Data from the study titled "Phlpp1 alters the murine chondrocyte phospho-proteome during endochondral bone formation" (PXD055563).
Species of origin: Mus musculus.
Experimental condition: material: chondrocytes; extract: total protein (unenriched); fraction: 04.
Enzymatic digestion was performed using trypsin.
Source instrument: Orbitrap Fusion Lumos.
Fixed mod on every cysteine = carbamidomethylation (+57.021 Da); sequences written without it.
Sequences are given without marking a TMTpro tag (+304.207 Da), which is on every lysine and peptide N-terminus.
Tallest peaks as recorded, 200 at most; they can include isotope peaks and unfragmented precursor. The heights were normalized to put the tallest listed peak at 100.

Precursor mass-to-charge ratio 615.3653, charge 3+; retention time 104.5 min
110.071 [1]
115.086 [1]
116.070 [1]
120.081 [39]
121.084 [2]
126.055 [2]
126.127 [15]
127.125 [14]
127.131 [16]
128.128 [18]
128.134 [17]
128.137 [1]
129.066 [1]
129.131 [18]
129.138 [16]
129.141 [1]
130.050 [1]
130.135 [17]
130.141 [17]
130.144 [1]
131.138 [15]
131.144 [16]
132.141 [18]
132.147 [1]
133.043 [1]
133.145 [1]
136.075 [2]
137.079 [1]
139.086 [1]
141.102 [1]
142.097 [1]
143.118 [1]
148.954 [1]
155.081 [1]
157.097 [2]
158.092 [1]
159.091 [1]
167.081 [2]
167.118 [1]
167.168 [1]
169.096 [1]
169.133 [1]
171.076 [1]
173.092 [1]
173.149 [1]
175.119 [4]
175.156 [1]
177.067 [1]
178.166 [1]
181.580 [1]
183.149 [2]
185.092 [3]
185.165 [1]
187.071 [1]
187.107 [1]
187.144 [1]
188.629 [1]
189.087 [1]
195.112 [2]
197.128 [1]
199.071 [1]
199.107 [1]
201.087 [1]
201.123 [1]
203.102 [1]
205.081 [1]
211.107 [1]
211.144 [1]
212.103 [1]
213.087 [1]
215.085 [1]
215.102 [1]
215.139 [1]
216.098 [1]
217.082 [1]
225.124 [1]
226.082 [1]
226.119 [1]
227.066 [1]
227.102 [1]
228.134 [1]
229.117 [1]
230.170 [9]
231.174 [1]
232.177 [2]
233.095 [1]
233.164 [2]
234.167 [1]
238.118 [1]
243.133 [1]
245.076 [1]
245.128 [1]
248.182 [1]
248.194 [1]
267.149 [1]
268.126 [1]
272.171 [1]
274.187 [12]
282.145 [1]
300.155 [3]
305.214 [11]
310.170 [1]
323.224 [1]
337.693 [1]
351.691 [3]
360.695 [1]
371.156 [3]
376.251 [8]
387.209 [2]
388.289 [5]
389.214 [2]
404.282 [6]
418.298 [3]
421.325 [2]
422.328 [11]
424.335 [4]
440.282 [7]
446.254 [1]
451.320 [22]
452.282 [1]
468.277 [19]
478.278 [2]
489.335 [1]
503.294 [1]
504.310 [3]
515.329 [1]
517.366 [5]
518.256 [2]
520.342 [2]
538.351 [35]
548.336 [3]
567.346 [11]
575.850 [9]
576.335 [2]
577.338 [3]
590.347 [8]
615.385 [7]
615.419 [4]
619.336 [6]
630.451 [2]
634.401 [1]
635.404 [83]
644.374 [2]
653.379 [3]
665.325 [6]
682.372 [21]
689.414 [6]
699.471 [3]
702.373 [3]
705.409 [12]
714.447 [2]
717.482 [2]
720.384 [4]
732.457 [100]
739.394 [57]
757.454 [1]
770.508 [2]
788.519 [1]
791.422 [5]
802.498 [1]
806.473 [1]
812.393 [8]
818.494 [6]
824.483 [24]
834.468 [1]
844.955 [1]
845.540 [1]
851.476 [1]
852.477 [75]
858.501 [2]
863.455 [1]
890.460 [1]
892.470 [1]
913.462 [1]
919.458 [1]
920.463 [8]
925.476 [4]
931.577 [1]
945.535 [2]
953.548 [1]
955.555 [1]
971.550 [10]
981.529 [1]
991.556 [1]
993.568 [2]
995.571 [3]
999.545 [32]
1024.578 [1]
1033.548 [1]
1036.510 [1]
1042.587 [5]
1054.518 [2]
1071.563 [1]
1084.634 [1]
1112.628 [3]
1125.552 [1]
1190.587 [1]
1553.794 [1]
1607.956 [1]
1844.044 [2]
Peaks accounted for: y1 451.320, y2 538.351, y3 635.404, y4 732.457, y5 845.540, b1 468.277, b2 567.346, b3 682.372, b4 739.394, b5 852.477, b6 999.545, b7 1112.628, y2-H2O 520.342, y4-H2O 714.447, b5-H2O 834.468, b6-H2O 981.529, a1 440.282, a5 824.483, a6 971.550, a7 1084.634, internal-PS-CO 157.097, internal-PS-H2O 167.081, internal-PP-CO 167.118, internal-LP-CO 183.149, internal-PS 185.092, internal-VD-CO 187.107, internal-PP 195.112, internal-LP 211.144, internal-VD 215.102, internal-PPS 282.145, imm F 120.081, imm Y 136.075, whole tag 305.214, reporter 126.127, reporter 127.125, reporter 127.131, reporter 128.128, reporter 128.134, reporter 128.137, reporter 129.131, reporter 129.138, reporter 129.141, reporter 130.135, reporter 130.141, reporter 130.144, reporter 131.138, reporter 131.144, reporter 132.141, reporter 132.147, reporter 133.145, imm F+i 121.084, imm Y+i 137.079
Top hit: YVDGLFLPPSK
Estimated confidence: 99%
PTMs: only the fixed ones; Theoretical neutral mass: 1843.0741 Da; Matched intensity: 73%; Backbone bonds with an ion: 10 of 10; Residues the ladder does not order: none
Another precursor seems to contribute: AITDIIEMDSK/3 at m/z 615.35, with b2 489.335, y3 653.379, b4 705.409, b5 818.494, y5 913.462, b6 931.577